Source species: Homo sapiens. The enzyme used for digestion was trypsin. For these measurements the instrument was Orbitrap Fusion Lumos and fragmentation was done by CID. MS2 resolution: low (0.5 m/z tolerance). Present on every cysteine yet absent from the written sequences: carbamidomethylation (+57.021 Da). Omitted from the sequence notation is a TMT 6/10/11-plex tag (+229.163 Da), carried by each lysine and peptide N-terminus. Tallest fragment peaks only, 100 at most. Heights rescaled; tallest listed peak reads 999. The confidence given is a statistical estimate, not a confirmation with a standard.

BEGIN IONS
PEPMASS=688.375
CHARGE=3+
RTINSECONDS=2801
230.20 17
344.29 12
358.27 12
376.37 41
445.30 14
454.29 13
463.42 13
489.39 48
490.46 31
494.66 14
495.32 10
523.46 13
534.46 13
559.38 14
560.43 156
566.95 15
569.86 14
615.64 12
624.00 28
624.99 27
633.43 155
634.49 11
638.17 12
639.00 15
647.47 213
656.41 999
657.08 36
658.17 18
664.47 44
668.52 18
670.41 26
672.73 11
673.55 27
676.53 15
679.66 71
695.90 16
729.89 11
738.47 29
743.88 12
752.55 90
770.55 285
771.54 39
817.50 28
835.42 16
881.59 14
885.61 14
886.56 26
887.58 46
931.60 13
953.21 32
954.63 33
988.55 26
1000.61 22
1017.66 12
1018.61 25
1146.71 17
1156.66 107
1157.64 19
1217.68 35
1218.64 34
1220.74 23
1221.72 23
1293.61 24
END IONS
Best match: LQCGENGPAHPLPSK
Confidence in the match: very strong, 99%
Modified residues: only the fixed ones
Chemical formula: C84[13C]8H149N23[15N]2O26S
Backbone bonds with an ion: 7 of 14
From protein: Protein TANC1 (TANC1, Q9C0D5)
Location: 1609-1623
Organism: Homo sapiens
Order not shown by the fragments: L1-E5, N6-G7, P8-A9, P13-S14
Peaks accounted for: 656.41 (y4-NH3+), 770.55 (y5+), 647.47 (b10++), 560.43 (y3+), 1156.66 (b9+), 752.55 (b12++ or y5-H2O+), 376.37 (y1+), 771.54 (y5+ isotope), 624.00 (y10++), 817.50 (b5+), 673.55 (y4+), 670.41 (b4-H2O+), 988.55 (b7+), 1293.61 (b10+), 1157.64 (b9+ isotope)